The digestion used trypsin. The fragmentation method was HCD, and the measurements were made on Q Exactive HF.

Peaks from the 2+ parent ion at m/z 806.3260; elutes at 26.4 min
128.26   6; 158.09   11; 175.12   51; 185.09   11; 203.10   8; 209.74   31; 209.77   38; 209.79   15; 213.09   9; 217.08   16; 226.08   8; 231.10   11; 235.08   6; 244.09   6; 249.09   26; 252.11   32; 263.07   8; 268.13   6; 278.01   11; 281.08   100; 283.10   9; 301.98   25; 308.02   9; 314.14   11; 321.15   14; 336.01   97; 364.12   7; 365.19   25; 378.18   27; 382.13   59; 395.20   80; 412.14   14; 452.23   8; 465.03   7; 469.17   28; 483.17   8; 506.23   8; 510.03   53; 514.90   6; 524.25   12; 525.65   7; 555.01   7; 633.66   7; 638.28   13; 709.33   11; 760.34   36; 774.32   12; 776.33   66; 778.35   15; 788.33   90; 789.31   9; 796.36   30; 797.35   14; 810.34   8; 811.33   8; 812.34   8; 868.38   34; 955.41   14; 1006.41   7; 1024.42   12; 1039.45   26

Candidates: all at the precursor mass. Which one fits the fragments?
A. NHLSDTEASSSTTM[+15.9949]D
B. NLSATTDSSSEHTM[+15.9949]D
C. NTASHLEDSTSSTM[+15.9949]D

A, that is, NHLSDTEASSSTTM[+15.9949]D. b and y ions with a match: 9 for A, 2 for B and 5 for C.

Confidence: 0.99
Interpreted peaks:
y2 281.08
y3 382.13
y4 483.17
b2 252.11
b3 365.19
b4 452.23
b7 797.35
b8 868.38
b9 955.41
y2-CH4SO 217.08
y2-H2O 263.07
y3-H2O 364.12
b2-NH3 235.08
b10-H2O 1024.42
parent-CH4SO++ 774.32